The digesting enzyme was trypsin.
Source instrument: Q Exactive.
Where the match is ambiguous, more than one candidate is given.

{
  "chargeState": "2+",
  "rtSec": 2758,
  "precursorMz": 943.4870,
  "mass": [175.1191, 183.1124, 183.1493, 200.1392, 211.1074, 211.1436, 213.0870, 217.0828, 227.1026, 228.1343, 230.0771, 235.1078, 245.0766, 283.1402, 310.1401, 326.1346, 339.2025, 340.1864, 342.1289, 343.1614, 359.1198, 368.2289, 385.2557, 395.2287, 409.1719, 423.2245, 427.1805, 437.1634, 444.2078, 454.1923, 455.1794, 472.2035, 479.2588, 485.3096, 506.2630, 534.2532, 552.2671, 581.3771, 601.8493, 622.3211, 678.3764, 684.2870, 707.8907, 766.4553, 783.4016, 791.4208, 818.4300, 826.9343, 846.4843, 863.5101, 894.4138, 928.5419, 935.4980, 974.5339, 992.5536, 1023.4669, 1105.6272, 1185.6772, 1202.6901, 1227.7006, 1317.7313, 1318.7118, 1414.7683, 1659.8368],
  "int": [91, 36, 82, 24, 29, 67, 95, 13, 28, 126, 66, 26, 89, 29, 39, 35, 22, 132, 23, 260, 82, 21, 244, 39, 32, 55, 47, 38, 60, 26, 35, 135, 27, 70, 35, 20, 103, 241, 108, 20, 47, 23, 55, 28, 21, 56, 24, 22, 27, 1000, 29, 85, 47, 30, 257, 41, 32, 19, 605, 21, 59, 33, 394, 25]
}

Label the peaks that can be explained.
m/z 175.1191: y1
m/z 385.2557: y3
m/z 581.3771: y5
m/z 766.4553: y7
m/z 863.5101: y8
m/z 992.5536: y9
m/z 1105.6272: y10
m/z 1202.6901: y11
m/z 601.8493: y11^2+
m/z 1414.7683: y13
m/z 707.8907: y13^2+
m/z 228.1343: b2
m/z 343.1614: b3
m/z 472.2035: b4
m/z 684.2870: b6
m/z 894.4138: b8
m/z 1023.4669: b9
m/z 368.2289: y3-NH3
m/z 846.4843: y8-NH3
m/z 974.5339: y9-H2O
m/z 211.1074: b2-NH3
m/z 326.1346: b3-NH3
m/z 454.1923: b4-H2O
m/z 455.1794: b4-NH3
m/z 200.1392: a2
m/z 444.2078: a4
m/z 183.1493: internal PI-CO
m/z 211.1436: internal PI
m/z 213.0870: internal PD
m/z 217.0828: internal DE-CO
m/z 227.1026: internal EP
m/z 230.0771: internal ND
m/z 245.0766: internal DE
m/z 283.1402: internal PGQ
m/z 310.1401: internal PDP
m/z 340.1864: internal PIE
m/z 342.1289: internal DEP
m/z 359.1198: internal NDE
m/z 423.2245: internal PDPI
m/z 479.2588: internal PGQPV
m/z 552.2671: internal PDPIE
m/z 622.3211: internal PIEPGQ

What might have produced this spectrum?
LNDEPDPIEPGQPVPLR
Confidence: 0.99

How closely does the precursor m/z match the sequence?
The m/z should be 943.4863 in theory, so the error is +0.7 ppm.

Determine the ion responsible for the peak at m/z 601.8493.
That peak, m/z 601.8493, is y11^2+: the last 11 residues (PIEPGQPVPLR), charge 2+.